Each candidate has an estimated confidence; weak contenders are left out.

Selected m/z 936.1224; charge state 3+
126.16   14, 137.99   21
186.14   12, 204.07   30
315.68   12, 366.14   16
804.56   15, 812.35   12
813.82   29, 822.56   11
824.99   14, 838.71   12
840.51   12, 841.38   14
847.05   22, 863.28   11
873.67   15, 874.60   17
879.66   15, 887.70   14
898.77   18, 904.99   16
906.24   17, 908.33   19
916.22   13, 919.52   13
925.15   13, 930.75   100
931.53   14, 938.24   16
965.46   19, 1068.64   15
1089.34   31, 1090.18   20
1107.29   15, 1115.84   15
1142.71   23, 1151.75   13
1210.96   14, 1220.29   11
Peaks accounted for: 1089.34 b22²⁺ | 965.46 y19²⁺ or a10 | 879.66 y26³⁺ | 1115.84 y22²⁺ | 315.68 y6²⁺ | 838.71 b17²⁺ | 822.56 y16²⁺
First choice: AVVVHAGEDDLGRGGNQASVEN[+0.9840]GNAGRR (toss-up, 40%) or AVVVHAGEDDLGRGGNQ[+0.9840]ASVENGNAGRR (long shot, 5%)

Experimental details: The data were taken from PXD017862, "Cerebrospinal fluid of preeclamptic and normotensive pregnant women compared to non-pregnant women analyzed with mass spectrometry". The sample under study is from Homo sapiens. CSF (1 mL) taken before anesthetic administration, centrifuged within one hour, stored at -80 °C; label-free LC-MS/MS on an Orbitrap Fusion Lumos. Recorded for this sample: material: cerebrospinal fluid. For digestion, trypsin was used. Run on Orbitrap Fusion Lumos, fragmented with HCD. The fragment scans are low resolution (about ±0.5 m/z).